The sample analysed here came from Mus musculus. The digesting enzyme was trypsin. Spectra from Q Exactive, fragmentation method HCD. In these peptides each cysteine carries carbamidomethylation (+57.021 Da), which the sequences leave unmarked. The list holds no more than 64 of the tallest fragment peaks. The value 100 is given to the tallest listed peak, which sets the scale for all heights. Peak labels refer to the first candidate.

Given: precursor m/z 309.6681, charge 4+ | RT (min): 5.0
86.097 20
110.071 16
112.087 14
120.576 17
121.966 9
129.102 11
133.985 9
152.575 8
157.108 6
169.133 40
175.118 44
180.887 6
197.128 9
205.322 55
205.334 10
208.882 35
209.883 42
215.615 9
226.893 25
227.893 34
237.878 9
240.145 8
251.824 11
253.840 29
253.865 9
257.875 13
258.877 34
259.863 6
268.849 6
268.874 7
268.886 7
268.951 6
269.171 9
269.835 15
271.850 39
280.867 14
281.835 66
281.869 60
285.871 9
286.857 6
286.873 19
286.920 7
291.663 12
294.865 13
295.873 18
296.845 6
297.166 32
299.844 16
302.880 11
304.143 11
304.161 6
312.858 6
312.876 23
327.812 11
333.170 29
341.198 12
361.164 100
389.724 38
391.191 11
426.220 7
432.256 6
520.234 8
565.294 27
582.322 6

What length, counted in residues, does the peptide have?
It has 11 residues.

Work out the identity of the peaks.
175.12 y1 | 582.32 y5 | 291.66 y5++ | 341.20 y6++ | 389.72 y7++ | 304.14 b2 | 152.58 b2++ | 361.16 b3 | 157.11 y1-H2O | 565.29 y5-NH3 | 240.15 b2-CH4SO | 297.17 b3-CH4SO | 333.17 a3 | 110.07 imm. H | 112.09 imm. R-NH3

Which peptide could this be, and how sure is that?
RM[+15.9949]GPPVGGHRR (99%)

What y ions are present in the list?
y1, y5, y6 and y7.

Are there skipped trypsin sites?
The chain stayed uncut after R1 and R10, which makes 2.

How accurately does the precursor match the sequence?
Against the calculated m/z of 309.6689, the error is -2.6 ppm.

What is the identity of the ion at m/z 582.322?
The peak at m/z 582.322 is y5: the last 5 residues (GGHRR), charge 1+.